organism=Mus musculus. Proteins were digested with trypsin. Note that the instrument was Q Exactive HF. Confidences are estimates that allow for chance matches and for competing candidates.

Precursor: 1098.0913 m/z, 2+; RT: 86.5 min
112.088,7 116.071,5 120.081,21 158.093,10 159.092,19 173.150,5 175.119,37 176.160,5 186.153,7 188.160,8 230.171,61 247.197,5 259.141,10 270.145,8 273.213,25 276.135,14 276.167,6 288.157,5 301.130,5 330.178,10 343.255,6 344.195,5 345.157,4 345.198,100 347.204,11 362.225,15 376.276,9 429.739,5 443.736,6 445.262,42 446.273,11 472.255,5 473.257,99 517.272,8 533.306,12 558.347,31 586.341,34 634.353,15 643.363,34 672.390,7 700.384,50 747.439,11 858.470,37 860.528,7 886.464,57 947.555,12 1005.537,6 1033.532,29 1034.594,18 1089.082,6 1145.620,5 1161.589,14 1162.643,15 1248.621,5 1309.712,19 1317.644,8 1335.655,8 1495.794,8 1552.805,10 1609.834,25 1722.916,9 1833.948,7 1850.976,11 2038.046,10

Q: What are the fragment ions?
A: 175.12: y1 +R, 276.17: y2 +T, 347.20: y3 +A, 446.27: y4 +V, 533.31: y5 +S, 634.35: y6 +T, 747.44: y7 +L, 860.53: y8 +L, 947.56: y9 +S, 1034.59: y10 +S, 1162.64: y11 +Q, 1309.71: y12 +F, 1495.79: y13 +W, 1552.81: y14 +G, 1609.83: y15 +G, 1722.92: y16 +L, 1850.98: y17 +Q, 345.20: b1 +[+229.1629]-D, 473.26: b2 +Q, 586.34: b3 +L, 643.36: b4 +G, 700.38: b5 +G, 886.46: b6 +W, 1033.53: b7 +F, 1161.59: b8 +Q, 1248.62: b9 +S, 1335.66: b10 +S, 158.09: y1-NH3, 259.14: y2-NH3, 330.18: y3-NH3, 1145.62: y11-NH3, 1833.95: y17-NH3, 1317.64: b10-H2O, 445.26: a2, 558.35: a3, 672.39: a5, 858.47: a6, 1005.54: a7, 1089.08: p-H2O^2, 270.15: int. SSL-H2O, 276.14: int. FQ, 288.16: int. SSL, 301.13: int. GGW, 112.09: imm R-NH3, 120.08: imm F, 159.09: imm W, 230.17: whole tag

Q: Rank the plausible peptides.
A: [+229.1629]-DQLGGWFQSSLLTSVATR
P(correct): 99%

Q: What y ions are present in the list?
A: y1, y2, y3, y4, y5, y6, y7, y8, y9, y10, y11, y12, y13, y14, y15, y16 and y17.